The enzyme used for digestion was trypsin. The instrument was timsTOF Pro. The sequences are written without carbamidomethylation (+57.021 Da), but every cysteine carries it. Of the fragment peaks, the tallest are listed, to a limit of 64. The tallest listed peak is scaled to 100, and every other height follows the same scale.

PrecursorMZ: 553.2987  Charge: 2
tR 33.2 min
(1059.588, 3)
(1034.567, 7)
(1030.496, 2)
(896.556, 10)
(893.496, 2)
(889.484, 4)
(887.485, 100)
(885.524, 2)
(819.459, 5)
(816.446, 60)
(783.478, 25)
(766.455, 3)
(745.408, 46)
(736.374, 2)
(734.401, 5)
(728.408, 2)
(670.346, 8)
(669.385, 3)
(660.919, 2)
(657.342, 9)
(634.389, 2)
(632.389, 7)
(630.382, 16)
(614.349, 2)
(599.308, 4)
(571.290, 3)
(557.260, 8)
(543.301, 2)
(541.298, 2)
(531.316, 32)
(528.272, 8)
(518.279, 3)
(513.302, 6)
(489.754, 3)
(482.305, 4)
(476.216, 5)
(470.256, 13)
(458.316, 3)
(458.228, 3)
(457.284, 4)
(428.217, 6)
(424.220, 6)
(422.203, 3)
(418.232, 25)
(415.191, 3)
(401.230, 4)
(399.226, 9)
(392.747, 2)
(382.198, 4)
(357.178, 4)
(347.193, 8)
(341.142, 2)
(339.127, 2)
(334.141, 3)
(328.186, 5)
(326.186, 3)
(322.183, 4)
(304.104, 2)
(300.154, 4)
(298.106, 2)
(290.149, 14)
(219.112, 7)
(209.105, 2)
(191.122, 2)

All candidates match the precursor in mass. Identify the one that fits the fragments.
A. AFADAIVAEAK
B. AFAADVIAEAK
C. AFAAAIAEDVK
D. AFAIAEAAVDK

Select B (AFAADVIAEAK).

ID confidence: confident, 99%
Labelled peaks: {"219.112": "b2", "290.149": "b3", "328.186": "internal DVI", "347.193": "y3", "357.178": "internal AADV", "399.226": "internal ADVI", "418.232": "y4", "476.216": "b5", "513.302": "y5-18", "531.316": "y5", "630.382": "y6", "670.346": "b7-18", "745.408": "y7", "816.446": "y8", "887.485": "y9", "1034.567": "y10"}